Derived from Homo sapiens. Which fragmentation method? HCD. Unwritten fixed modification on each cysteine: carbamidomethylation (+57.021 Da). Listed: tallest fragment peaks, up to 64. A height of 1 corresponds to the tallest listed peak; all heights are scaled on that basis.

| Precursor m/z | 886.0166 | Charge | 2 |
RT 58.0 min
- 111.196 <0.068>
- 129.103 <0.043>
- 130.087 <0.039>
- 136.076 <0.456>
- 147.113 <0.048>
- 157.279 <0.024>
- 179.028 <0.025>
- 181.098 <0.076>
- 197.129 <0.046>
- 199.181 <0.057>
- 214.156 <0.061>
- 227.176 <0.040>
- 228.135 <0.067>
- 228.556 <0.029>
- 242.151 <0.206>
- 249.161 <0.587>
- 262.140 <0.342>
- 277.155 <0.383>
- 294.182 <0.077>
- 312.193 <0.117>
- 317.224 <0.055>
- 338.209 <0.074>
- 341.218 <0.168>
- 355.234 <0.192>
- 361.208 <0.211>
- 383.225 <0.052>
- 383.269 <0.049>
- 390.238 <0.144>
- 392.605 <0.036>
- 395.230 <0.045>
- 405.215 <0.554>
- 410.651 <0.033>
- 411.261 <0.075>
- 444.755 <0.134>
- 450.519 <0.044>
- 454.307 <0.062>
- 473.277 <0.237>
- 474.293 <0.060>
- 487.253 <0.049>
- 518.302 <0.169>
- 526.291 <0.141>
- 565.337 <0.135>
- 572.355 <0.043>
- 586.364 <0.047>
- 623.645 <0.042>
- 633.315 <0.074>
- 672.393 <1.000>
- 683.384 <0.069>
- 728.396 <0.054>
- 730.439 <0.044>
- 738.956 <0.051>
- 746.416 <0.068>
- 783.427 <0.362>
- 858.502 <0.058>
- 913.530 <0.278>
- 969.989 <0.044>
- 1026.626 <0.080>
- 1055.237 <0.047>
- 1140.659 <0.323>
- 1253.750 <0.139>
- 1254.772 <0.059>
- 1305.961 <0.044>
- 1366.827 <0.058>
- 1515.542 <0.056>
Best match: YLQLLNLLQPTLVDK
Confidence: high
Not ruled out: none
Molecular formula: C83H139N19O23 | Monoisotopic mass: 1770.0291 Da | Precursor mass error: -5.9 ppm | Share of listed intensity explained: 75% | Bonds covered: 11 of 14 | Taxon: Homo sapiens | Observed mass: 1770.019 Da
Fragment annotation: 147.113: y1 +K, 262.140: y2 +D, 361.208: y3 +V, 474.293: y4 +L, 672.393: y6 +PT, 913.530: y8 +LQ, 1026.626: y9 +L, 1140.659: y10 +N, 1253.750: y11 +L, 1366.827: y12 +L, 277.155: b2 +YL, 405.215: b3 +Q, 518.302: b4 +L, 858.502: b7 +LNL, 129.103: y1-H2O, 130.087: y1-NH3, 783.427: y7-NH3, 728.396: b6-NH3, 249.161: a2, 199.181: LL-CO internal, 214.156: LQ-CO internal, 227.176: LL internal, 228.135: LN internal, 242.151: LQ internal, 294.182: PTL-H2O internal, 312.193: PTL internal, 341.218: LLN internal, 355.234: LQL internal, 411.261: PTLV internal, 526.291: PTLVD internal, 136.076: imm Y